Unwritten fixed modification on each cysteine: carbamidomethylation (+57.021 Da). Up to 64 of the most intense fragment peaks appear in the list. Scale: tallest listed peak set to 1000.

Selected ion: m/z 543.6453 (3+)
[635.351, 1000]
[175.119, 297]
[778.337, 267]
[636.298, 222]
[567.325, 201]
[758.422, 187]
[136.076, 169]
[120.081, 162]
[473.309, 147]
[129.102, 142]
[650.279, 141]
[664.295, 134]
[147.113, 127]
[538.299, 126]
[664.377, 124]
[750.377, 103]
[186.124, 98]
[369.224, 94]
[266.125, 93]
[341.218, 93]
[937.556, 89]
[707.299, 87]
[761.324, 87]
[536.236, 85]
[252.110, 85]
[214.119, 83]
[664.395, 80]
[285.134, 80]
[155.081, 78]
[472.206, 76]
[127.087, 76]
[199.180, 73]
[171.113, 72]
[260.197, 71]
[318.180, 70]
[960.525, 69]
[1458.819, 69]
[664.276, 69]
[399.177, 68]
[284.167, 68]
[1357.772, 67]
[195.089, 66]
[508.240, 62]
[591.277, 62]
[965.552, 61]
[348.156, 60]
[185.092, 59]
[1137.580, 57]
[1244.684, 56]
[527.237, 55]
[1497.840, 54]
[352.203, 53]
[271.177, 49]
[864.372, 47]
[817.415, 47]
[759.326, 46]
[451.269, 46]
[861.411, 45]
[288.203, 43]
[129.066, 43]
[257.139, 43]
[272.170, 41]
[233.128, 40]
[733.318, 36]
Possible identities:
  LGTLQRPGAAPPTPPR (99%)
Modified residues: none
Share of listed intensity explained: 22%
Backbone bonds with an ion: 9 of 15
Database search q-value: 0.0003
Order taken from the database: T3-L4, Q5-R6, P7-A10, P12-T13
Ion assignments: b(2) 171.113, y(1) 175.119, y(2) 272.170, y(5)²⁺ 284.167, y(3) 369.224, y(5) 567.325, y(6) 664.377, y(15)²⁺ 758.422, a(10) 937.556, y(10) 960.525, b(10) 965.552, y(12) 1244.684, y(14) 1458.819, y(15)-H2O 1497.840
Probable co-eluting peptide: AGHNFHNVDPSYLR, charge 3, m/z 542.93; its peaks: b(2) 129.066, b(3) 266.125, y(2) 288.203, y(3) 451.269, b(5) 527.237, y(4) 538.299, y(5) 635.351, b(6) 664.295, y(6) 750.377, b(7) 778.337

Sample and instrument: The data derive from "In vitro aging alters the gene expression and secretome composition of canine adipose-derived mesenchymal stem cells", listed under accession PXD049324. Sample organism: Canis lupus familiaris. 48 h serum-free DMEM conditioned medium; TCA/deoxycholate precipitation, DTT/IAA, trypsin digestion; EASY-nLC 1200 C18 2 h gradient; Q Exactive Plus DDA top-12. Conditions of this sample: strain: adipose-derived mesenchymal stem cells; material: secretome (conditioned culture medium); health: healthy donor; medium: serum-free DMEM low glucose, 48 h; extract: TCA/deoxycholate protein precipitation, trypsin digest. Proteins were proteolysed with trypsin. Data were collected on Q Exactive Plus.